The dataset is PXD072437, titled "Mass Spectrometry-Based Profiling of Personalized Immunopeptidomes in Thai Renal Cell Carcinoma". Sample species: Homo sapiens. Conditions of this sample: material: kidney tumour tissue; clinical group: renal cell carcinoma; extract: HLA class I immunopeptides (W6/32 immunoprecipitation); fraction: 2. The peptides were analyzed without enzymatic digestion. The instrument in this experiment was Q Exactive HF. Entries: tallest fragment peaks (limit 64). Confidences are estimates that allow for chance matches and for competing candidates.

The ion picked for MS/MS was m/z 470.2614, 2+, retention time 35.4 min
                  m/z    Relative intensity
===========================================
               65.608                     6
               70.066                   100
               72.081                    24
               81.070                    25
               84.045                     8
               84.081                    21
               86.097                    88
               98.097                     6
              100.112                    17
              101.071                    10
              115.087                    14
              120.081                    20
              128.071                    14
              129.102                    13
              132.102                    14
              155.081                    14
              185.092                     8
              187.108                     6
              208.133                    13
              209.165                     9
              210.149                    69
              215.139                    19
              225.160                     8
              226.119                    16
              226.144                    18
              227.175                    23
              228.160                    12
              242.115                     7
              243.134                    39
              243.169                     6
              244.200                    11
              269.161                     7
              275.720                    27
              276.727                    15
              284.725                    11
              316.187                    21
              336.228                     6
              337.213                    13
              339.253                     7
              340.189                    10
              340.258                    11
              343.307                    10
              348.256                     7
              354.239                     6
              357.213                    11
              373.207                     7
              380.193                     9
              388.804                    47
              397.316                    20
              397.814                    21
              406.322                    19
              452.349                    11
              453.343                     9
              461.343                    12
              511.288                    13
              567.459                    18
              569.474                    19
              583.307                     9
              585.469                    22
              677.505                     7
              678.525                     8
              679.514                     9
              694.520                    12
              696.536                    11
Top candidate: LEVSPGPQL
Est. probability: 95%
Other possibilities: none close
Formula: C42H70N10O14
Calculated monoisotopic mass: 938.5073 Da
Precursor error: +1.0 ppm
Explained intensity: 33%
Bond coverage: 4 of 8
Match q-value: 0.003
From protein: Protein PML (PML, P29590)
Residues: 757-765
Species: Homo sapiens
Precursor neutral mass: 938.508 Da
Assignments: 70.066 [immonium P]; 72.081 [immonium V]; 84.045 [immonium E-H2O]; 86.097 [immonium L/I]; 101.071 [immonium Q]; 132.102 [y_1]; 215.139 [a_2]; 242.115 [int SPG]; 243.134 [b_2]; 340.189 [y_3-NH3]; 357.213 [y_3]; 380.193 [int PGPQ]; 511.288 [y_5]; 583.307 [b_6]